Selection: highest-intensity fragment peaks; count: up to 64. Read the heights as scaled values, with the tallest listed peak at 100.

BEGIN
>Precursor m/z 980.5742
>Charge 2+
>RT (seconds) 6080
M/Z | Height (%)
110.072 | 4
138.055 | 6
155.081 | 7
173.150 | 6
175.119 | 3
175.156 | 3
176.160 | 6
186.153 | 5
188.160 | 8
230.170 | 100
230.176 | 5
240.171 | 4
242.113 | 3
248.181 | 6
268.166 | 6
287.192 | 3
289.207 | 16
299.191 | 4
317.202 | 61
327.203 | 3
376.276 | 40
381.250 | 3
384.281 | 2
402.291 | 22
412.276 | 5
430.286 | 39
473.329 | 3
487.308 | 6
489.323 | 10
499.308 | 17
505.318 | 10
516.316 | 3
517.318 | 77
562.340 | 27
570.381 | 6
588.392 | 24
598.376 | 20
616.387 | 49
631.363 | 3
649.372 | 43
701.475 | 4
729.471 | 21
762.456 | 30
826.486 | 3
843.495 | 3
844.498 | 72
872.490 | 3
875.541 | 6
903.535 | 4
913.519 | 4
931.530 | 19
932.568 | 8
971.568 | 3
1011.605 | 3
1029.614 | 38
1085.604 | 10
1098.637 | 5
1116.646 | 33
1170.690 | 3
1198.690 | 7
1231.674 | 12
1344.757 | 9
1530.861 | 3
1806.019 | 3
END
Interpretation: [+229.1629]-SISVIDSPGILSGEK[+229.1629] (0.99)
Formula: C81[13C]8H152N18[15N]2O28 | Calculated mass: 1959.1294 Da | Explained intensity: 91% | Backbone bonds with an ion: 14 of 14 | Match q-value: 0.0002 | Species: Homo sapiens | Observed mass: 1959.134 Da | Stretches of unproven order: none
Peak annotations:
ion	m/z
tag ion	230.170
b3	517.318
b6	844.498
b1	317.202
b4	616.387
y4	649.372
y1	376.276
b2	430.286
y8	1029.614
y9	1116.646
y5	762.456
y3	562.340
a4	588.392
a2	402.291
b5	729.471
b4-H2O	598.376
b7	931.530
b3-H2O	499.308
a1	289.207
y10	1231.674
b9	1085.604
y2	505.318
a3	489.323
y11	1344.757
y7	932.568
internal PG	155.081
b10	1198.690
y6	875.541
internal PGI	268.166
y2-H2O	487.308
b2-H2O	412.276
y9-H2O	1098.637
a5	701.475
b7-H2O	913.519
a7	903.535
y4-H2O	631.363
internal PGIL	381.250
a10	1170.690
y13	1530.861
internal SPG	242.113
y8-H2O	1011.605
p-H2O++	971.568
b6-H2O	826.486

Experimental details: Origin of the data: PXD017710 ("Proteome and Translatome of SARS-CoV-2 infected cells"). Source species: Homo sapiens. Sample conditions: run type: fraction series; material: cells; fraction: 5. Protein digestion was performed with trypsin. The peptide ions were fragmented by HCD; the mass spectrometer was Q Exactive HF.